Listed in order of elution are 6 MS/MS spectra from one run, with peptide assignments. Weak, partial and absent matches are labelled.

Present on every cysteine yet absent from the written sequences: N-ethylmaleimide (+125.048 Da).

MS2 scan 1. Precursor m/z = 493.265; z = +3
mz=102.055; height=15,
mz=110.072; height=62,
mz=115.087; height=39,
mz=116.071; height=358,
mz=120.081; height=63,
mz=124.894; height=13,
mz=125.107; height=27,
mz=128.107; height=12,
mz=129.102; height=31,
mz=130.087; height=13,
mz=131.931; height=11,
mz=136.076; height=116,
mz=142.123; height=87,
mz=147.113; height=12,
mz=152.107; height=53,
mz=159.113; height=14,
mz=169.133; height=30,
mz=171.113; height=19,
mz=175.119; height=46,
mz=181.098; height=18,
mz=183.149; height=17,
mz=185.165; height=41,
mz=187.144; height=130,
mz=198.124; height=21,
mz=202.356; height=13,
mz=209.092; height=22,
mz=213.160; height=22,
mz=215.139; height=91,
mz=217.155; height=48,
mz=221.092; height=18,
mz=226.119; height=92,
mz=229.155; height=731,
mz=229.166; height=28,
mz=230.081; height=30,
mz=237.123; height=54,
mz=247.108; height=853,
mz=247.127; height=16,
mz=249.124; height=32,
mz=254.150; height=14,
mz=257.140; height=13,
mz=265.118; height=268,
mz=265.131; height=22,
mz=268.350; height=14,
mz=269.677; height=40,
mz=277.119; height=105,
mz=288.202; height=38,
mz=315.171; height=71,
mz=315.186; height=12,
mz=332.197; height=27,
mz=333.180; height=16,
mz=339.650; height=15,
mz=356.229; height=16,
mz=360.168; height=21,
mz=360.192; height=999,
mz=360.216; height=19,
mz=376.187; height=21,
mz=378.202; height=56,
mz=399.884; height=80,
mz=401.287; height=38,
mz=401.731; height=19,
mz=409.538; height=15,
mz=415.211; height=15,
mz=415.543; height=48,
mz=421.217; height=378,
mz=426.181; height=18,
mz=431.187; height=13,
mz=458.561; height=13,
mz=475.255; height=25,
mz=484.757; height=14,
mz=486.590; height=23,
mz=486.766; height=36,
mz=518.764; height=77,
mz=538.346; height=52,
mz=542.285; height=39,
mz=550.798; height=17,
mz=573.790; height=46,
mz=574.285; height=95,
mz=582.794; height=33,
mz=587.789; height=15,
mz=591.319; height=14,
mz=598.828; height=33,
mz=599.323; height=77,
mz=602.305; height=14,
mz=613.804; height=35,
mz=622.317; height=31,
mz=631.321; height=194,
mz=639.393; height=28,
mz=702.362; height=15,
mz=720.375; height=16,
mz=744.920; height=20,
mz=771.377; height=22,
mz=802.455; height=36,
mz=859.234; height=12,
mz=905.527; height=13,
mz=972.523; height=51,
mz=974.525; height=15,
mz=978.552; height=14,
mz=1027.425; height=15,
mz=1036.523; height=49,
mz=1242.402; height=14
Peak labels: 421.217 y10 3+ | 631.321 y10 2+ | 187.144 a2 | 136.076 imm Y | 574.285 y9-NH3 2+ | 215.139 b2 | 518.764 y8 2+ | 599.323 y10-CH4SO 2+ | 110.072 imm H | 538.346 y4 | 972.523 y8-CH4SO | 1036.523 y8 | 573.790 y9-H2O 2+ | 175.119 y1 | 269.677 y4 2+ | 401.287 y3 | 288.202 y2 | 486.766 y8-CH4SO 2+ | 802.455 y6 | 582.794 y9 2+ | 622.317 y10-H2O 2+ | 639.393 y5 | 475.255 y7 2+ | 486.590 prec-H2O 3+ | 401.731 y6 2+ | 550.798 y9-CH4SO 2+
ID: LTPQSM[+15.9949]YTHILR selected as M+2 90%
Explained intensity: 26% | Source protein: Girdin, isoform A (Girdin, Q9VZT7) | Measured neutral mass: 1476.773 Da (M+2 peak)

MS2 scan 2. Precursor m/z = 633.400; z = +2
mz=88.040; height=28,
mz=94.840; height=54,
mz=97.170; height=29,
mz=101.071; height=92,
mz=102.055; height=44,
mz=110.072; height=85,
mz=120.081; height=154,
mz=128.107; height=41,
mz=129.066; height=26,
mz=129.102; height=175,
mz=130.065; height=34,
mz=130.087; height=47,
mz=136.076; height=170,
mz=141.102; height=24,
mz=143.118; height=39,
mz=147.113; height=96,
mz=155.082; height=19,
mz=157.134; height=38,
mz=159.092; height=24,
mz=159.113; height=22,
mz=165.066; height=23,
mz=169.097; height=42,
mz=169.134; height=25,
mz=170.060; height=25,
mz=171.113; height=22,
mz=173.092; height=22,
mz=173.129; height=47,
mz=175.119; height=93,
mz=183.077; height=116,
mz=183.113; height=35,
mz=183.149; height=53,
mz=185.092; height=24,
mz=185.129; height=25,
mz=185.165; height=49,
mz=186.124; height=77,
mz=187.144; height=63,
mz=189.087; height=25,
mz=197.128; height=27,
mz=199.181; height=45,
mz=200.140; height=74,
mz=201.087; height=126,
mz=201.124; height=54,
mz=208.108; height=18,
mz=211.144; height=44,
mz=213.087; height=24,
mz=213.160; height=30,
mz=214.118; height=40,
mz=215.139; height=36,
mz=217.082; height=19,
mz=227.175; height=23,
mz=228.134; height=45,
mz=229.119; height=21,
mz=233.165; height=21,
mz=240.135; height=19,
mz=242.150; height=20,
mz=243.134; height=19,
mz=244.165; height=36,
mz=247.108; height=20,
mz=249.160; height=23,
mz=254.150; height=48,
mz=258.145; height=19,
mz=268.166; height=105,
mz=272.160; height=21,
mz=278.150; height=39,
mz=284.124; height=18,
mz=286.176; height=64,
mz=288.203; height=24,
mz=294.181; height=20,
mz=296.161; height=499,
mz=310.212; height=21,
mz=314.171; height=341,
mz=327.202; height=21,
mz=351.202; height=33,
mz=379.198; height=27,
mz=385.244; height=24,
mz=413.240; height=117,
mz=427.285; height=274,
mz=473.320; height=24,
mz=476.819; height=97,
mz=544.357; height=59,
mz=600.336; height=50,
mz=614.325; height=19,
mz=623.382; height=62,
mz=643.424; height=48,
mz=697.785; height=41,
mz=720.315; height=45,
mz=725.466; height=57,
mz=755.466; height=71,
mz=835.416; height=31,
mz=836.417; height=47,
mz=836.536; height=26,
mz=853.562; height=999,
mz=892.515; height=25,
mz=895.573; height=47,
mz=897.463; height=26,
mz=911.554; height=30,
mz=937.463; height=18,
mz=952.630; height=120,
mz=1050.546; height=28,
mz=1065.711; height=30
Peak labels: 853.562 y8 | 296.161 b3-H2O | 314.171 b3 | 427.285 y8 2+ | 129.102 y1-H2O | 201.087 b2 | 952.630 y9 | 413.240 b4 | 183.077 b2-H2O | 476.819 y9 2+ | 147.113 y1 | 101.071 internal-AG-CO | 286.176 a3 | 623.382 b6 | 544.357 y5 | 201.124 internal-SI | 183.149 internal-PL-CO | 185.165 internal-IV-CO | 643.424 y6 | 130.087 y1-NH3 | 173.129 internal-SI-CO | 228.134 internal-VAG | 211.144 internal-PL | 143.118 internal-VA-CO | 183.113 internal-SI-H2O | 213.160 internal-IV | 1065.711 y10 | 197.128 internal-VP | 836.536 y8-NH3 | 129.066 internal-AG | 169.134 internal-VP-CO | 385.244 a4 | 473.320 y4 | 171.113 internal-VA | 173.092 a2 | 310.212 internal-IVP | 242.150 internal-AGL
ID: [+42.0106]-ASIVPLVAGLRK 80% or anything else 20%
Measured neutral mass: 1264.785 Da

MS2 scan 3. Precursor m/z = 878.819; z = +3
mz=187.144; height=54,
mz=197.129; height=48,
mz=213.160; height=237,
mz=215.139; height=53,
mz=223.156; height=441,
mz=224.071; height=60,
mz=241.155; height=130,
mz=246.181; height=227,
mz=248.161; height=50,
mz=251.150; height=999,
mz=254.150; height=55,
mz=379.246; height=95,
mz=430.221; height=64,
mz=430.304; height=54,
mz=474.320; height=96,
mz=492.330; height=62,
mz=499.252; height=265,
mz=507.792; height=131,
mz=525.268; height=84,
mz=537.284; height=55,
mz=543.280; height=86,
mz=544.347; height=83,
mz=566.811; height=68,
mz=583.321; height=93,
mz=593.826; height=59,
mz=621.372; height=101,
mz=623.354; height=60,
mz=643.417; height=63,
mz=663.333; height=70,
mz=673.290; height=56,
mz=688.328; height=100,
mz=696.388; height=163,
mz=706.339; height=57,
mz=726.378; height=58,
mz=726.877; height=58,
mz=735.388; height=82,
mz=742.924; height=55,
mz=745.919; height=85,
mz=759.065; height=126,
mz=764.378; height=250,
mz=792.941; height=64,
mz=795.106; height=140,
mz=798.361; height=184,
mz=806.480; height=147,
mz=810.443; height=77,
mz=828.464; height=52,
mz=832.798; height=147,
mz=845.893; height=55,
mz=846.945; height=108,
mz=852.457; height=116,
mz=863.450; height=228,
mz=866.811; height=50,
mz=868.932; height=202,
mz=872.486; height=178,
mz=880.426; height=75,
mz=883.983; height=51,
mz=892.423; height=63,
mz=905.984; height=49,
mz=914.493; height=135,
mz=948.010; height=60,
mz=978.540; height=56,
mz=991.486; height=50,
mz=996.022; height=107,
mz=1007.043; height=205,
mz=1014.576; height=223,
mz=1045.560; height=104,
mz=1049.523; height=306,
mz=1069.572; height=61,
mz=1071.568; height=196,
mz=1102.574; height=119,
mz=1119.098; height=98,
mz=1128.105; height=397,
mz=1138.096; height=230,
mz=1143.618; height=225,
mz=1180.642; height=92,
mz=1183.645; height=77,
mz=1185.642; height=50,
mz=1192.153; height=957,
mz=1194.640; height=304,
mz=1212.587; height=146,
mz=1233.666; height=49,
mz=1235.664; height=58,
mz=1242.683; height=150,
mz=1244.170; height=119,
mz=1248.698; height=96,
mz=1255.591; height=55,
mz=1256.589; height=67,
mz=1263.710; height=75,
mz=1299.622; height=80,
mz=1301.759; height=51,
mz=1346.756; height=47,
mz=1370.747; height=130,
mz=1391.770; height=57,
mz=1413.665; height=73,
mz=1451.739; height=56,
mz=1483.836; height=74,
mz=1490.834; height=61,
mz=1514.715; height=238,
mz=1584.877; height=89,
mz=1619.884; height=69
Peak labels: 251.150 b2 | 1192.153 y21 2+ | 223.156 a2 | 1128.105 y20 2+ | 1194.640 b21 2+ | 213.160 internal-LV | 1138.096 b20 2+ | 246.181 y2 | 1143.618 y10 | 1014.576 y9 | 1007.043 y18 2+ | 1071.568 y19 2+ | 872.486 prec-H2O 3+ | 696.388 b12 2+ | 1242.683 y11 | 806.480 y7 | 832.798 y22 3+ | 795.106 y21 3+ | 914.493 b16 2+ | 507.792 y9 2+ | 1370.747 y12 | 1244.170 b22 2+ | 1102.574 b19 2+ | 996.022 b17 2+ | 1045.560 b18 2+ | 621.372 b5 | 1119.098 y20-H2O 2+ | 1248.698 y22 2+ | 474.320 b4-H2O | 379.246 b3 | 1584.877 y14 | 745.919 b13 2+ | 544.347 y5 | 1183.645 y21-NH3 2+ | 810.443 b14 2+ | 1263.710 b11 | 1483.836 y13 | 1619.884 b14 | 566.811 b10-H2O 2+ | 792.941 y14 2+ | 643.417 y6 | 492.330 b4 | 1490.834 b13 | 948.010 y17-NH3 2+ | 623.354 b11-H2O 2+ | 1235.664 b22-NH3 2+ | 1391.770 b12 | 978.540 b8 | 430.304 y4 | 187.144 internal-TL-CO | 215.139 internal-TL | 828.464 y15 2+ | 883.983 y16-NH3 2+ | 1185.642 b21-H2O 2+ | 905.984 b16-NH3 2+ | 197.129 internal-TL-H2O
ID: HLKLETQQATLQVEHAYVNALVK selected as M+1 99%
Explained intensity: 66% | Measured neutral mass: 2633.435 Da (M+1 peak)

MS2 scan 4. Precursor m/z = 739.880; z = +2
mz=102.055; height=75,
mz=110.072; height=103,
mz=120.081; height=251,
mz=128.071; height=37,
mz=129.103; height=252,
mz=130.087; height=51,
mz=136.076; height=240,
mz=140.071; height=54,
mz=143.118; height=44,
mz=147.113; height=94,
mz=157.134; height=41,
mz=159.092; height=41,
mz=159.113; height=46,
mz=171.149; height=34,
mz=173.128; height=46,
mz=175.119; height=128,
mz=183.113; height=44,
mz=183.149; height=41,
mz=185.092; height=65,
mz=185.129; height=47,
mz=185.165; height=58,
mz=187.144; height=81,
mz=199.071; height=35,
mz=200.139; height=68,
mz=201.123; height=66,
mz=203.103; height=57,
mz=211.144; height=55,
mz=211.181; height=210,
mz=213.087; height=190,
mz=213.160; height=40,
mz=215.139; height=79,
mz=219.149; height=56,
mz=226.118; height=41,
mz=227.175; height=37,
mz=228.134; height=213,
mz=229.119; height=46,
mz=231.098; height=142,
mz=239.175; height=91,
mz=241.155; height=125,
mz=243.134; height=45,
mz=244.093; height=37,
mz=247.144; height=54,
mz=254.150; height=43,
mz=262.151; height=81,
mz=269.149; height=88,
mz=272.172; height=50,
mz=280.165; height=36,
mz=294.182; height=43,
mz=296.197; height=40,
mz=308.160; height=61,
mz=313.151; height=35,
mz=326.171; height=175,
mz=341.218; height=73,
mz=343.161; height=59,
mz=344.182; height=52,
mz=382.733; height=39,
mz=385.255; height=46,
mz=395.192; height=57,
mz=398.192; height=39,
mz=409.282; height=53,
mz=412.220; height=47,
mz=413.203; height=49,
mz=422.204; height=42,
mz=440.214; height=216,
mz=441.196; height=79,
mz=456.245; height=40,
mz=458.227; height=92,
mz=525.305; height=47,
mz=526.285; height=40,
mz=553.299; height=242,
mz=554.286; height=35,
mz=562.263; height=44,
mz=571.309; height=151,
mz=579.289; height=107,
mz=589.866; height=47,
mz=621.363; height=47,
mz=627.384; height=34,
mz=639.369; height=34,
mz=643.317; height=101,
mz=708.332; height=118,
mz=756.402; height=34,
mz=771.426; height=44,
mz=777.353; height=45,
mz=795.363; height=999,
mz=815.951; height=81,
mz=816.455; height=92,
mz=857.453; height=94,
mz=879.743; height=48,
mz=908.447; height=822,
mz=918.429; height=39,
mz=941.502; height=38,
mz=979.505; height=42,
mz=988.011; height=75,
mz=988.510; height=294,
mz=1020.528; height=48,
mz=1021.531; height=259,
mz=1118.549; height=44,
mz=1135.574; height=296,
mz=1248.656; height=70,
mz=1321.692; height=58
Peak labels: 795.363 y6 | 908.447 y7 | 1135.574 y9 | 1021.531 y8 | 553.299 b5-H2O | 440.214 b4-H2O | 228.134 internal-LN | 213.087 b2-H2O | 326.171 b3-H2O | 571.309 b5 | 231.098 b2 | 175.119 y1 | 708.332 y5 | 579.289 y4 | 458.227 b4 | 262.151 y2 | 187.144 internal-TL-CO | 215.139 internal-TL | 441.196 b4-NH3 | 102.055 a1 | 341.218 internal-LNL | 1248.656 y10 | 200.139 internal-LN-CO | 201.123 internal-IS | 203.103 a2 | 344.182 b3 | 173.128 internal-IS-CO | 777.353 y6-H2O | 771.426 b7 | 183.113 internal-IS-H2O | 562.263 y4-NH3 | 159.092 imm W | 227.175 internal-LI | 554.286 b5-NH3
ID: ETLNLISEW[+31.9898]VSR 70% or anything else 30%
Measured neutral mass: 1477.745 Da

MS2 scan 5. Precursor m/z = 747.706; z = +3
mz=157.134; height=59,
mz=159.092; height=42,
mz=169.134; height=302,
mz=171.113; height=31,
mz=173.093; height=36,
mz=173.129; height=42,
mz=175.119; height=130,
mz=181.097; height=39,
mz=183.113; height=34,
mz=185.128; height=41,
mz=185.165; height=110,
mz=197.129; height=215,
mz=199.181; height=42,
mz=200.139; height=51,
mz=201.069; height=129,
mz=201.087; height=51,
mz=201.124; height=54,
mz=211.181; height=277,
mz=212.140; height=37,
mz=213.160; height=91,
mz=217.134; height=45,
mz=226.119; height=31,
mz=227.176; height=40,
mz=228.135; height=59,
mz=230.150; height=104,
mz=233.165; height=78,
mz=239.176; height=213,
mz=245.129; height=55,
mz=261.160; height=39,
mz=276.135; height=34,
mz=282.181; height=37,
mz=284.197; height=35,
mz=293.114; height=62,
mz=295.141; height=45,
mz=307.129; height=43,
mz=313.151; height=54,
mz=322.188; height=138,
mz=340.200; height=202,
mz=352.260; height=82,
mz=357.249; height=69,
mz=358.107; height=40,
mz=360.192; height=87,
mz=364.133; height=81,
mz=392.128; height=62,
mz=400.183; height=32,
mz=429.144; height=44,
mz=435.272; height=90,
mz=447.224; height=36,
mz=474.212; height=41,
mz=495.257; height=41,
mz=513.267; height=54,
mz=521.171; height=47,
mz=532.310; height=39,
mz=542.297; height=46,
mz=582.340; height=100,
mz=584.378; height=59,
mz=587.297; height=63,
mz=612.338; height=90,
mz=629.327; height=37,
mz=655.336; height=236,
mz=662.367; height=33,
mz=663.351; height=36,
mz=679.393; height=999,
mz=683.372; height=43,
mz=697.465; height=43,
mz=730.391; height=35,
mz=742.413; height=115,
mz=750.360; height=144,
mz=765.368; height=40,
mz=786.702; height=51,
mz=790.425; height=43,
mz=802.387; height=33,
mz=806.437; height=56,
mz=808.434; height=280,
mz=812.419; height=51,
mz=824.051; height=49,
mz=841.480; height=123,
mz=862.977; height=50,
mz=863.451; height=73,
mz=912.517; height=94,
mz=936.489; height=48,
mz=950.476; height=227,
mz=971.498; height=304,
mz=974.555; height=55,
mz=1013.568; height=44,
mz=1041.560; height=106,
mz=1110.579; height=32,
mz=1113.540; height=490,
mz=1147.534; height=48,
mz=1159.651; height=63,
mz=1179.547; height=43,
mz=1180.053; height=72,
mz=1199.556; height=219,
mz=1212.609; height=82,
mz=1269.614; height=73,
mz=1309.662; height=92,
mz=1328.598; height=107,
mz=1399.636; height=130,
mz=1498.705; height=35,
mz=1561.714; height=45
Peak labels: 679.393 y5 | 971.498 y7 | 808.434 y6 | 1199.556 y8 | 340.200 y5 2+ | 322.188 y2 | 175.119 y1 | 1399.636 y10 | 841.480 b8 | 742.413 b7 | 1328.598 y9 | 1041.560 b10 | 230.150 b2 | 582.340 y4 | 912.517 b9 | 435.272 y3 | 612.338 internal-PSQSLV | 1269.614 b11 | 513.267 internal-PSQSL | 313.151 internal-PSQ | 521.171 internal-ECY | 542.297 b5 | 1561.714 b13 | 295.141 internal-PSQ-H2O | 429.144 internal-AEC | 1013.568 a10 | 790.425 y6-H2O | 212.140 b2-H2O | 629.327 b6 | 1498.705 y11 | 284.197 internal-LVA | 662.367 y5-NH3 | 400.183 internal-PSQS
ID: TKPSQSLVAECYEPFIFR selected as M+1 99%
Explained intensity: 43% | Source protein: LD18367p (Dmel\CG18542, Q9I7K4) | Measured neutral mass: 2240.096 Da (M+1 peak)

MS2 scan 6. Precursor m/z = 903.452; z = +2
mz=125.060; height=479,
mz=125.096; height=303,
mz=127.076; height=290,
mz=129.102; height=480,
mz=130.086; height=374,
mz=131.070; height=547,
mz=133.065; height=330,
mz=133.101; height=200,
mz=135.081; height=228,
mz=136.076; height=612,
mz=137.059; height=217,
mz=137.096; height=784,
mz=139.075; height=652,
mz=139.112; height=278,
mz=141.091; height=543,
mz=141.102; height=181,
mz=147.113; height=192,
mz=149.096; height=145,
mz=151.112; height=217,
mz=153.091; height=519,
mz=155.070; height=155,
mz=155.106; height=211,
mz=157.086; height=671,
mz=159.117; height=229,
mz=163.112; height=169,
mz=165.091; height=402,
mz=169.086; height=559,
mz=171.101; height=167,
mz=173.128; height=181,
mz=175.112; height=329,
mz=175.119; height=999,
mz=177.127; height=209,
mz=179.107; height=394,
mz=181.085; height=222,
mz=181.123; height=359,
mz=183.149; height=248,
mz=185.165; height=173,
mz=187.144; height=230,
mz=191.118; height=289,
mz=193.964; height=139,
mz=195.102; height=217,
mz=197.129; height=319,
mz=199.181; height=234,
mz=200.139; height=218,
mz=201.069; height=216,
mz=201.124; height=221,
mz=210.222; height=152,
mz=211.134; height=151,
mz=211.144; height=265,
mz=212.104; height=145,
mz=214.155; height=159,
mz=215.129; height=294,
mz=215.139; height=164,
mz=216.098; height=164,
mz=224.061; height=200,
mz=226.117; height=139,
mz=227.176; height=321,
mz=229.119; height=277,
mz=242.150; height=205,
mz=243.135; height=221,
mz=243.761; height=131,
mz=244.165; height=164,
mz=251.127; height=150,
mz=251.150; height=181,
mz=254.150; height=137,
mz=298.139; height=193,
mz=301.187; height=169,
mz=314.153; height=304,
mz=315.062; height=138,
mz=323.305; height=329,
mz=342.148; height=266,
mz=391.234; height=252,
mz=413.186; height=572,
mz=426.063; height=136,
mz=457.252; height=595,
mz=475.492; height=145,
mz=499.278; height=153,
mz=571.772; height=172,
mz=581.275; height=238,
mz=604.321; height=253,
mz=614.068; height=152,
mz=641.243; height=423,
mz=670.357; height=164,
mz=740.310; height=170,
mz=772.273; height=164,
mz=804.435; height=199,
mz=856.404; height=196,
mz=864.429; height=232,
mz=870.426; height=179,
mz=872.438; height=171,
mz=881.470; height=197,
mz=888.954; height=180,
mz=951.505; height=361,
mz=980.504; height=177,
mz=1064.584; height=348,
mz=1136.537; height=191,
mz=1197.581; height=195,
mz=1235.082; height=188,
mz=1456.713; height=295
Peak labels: 175.119 y1 | 457.252 y4 | 413.186 b3 | 641.243 b4 | 951.505 y8 | 1064.584 y9 | 314.153 a2 | 342.148 b2 | 604.321 y5 | 201.069 a1 | 804.435 y7 | 740.310 b5
ID: CLACVIFSLFPANR selected as M+2 99%
Explained intensity: 17% | Source protein: Ectopic P granules protein 5 homolog (Epg5, Q9VE34) | Measured neutral mass: 1804.889 Da (M+2 peak)

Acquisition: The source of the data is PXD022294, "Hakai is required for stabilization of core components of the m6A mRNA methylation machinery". Organism: Drosophila melanogaster. The peptides result from digestion with trypsin. Instrument used: Q Exactive Plus. Fragmentation used: HCD.